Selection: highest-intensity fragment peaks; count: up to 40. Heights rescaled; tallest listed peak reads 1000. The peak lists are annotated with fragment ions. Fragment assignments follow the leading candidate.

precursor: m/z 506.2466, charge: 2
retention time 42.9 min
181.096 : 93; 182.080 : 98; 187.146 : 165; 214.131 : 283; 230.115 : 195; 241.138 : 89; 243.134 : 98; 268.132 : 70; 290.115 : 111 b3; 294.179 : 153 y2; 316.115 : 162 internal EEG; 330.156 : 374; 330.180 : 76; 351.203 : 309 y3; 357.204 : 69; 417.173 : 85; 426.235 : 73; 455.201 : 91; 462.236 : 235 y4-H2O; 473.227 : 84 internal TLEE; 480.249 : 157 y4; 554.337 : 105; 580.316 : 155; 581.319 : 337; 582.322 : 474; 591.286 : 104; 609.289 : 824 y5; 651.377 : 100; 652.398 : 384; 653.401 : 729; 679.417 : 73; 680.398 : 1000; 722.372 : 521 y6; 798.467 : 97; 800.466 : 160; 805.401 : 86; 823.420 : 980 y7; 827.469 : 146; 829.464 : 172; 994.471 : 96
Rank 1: GMTLEEGFK
Probability correct: 0.99
Runners-up: none close
Chemical formula: C44H70N10O15S
Monoisotopic mass: 1010.4743 Da
Precursor error: +4.3 ppm
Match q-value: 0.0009
Neutral mass: 1010.479 Da
Termini: one end was not made by the enzyme
Order not shown by the fragments: G1-M2, F8-K9

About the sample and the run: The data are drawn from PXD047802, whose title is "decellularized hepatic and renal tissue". The analysed material came from Mus musculus. The study characterizes the extracellular matrix proteome (matrisome) of mouse liver and kidney scaffolds produced by whole-organ perfusion decellularization. Decellularized liver and kidney scaffolds were analyzed by label-free shotgun proteomics to compare tissue-specific matrisome composition. The enzyme used for digestion was trypsin. These spectra were measured on impact II.